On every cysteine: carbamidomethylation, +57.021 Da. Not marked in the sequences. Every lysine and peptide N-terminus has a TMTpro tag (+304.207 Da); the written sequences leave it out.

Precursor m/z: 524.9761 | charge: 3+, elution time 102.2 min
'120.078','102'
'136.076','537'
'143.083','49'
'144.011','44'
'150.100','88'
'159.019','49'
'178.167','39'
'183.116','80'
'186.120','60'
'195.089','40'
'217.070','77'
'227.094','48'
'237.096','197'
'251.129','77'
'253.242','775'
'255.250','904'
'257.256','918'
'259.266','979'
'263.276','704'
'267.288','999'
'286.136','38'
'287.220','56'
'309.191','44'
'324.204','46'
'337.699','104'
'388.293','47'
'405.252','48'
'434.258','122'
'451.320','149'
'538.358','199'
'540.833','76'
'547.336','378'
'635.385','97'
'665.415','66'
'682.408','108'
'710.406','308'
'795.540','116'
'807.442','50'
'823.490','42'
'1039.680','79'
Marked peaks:
* 451.320 = y1 +K
* 538.358 = y2 +S
* 434.258 = b1 +E
* 710.406 = b3 +LY
* 823.490 = b4 +I
* 682.408 = a3
* 136.076 = Imm-Y
Assignment: ELYIDPSK [0.99]
Modified residues: only the fixed ones
Chemical formula: C60[13C]14H119N11[15N]4O21
Theoretical neutral mass: 1571.9056 Da
Intensity explained: 16%
Observed mass: 1571.906 Da
Order not shown by the fragments: L2-Y3, D5-P6

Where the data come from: The biological source of the sample is Cricetulus griseus. Sample conditions: run type: fraction series; strain: CHO-K1 GS; material: cells; extract: tryptic peptides, high pH reversed-phase fraction; fraction: fraction 2. Digestion was done with trypsin. Instrument for these spectra: timsTOF Pro.